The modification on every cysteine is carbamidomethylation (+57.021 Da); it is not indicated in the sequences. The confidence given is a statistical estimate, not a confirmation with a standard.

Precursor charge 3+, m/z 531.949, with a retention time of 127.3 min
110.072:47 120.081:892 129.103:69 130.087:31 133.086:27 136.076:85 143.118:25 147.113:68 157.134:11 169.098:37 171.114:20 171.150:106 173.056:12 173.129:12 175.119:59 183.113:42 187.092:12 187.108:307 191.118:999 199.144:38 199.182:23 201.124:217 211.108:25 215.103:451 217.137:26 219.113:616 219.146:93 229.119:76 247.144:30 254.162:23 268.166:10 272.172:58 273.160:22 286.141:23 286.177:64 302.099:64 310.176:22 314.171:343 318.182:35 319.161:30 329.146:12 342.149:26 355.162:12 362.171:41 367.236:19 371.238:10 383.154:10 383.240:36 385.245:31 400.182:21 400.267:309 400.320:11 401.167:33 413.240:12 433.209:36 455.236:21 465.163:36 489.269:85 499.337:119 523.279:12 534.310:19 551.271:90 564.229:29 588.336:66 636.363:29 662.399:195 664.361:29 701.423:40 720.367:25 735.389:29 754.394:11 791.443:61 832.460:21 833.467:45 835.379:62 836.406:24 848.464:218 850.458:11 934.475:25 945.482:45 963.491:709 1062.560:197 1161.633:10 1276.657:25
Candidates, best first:
- AFVDVVN(deam)GEYVPRK (99%)
Molecular formula: C73H112N18O22; Calculated mass: 1592.8199 Da; Source protein: Unconventional prefoldin RPB5 interactor 1 (URI1, O94763); Position in protein: 394-407; Taxon: Homo sapiens; Neutral mass: 1592.825 Da; Order taken from the database: A1-F2, P12-R13
Fragment assignments: y1 +K 147.113, y3 +PR 400.267, y4 +V 499.337, y5 +Y 662.399, y6 +E 791.443, y7 +G 848.464, y8 +N(deam) 963.491, y9 +V 1062.560, y10 +V 1161.633, y11 +D 1276.657, b2 +AF 219.113, b3 +V 318.182, b4 +D 433.209, y1-H2O 129.103, y1-NH3 130.087, y3-NH3 383.240, y8-H2O 945.482, a2 191.118, internal-VV-CO 171.150, internal-N(deam)G 173.056, internal-VD-CO 187.108, internal-VV 199.144, internal-VD 215.103, internal-FV 247.144, internal-PR 254.162, internal-N(deam)GE 302.099, internal-VDV 314.171, internal-FVD 362.171, internal-VN(deam)GE 401.167, internal-VDVV 413.240, internal-N(deam)GEY 465.163, immonium F 120.081, immonium Y 136.076

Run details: The biological source of the sample is Homo sapiens. The sample: strain: HEK293T; material: cells; method: Q Exactive, data-dependent MS/MS. The peptides result from digestion with trypsin. Fragmentation used: HCD.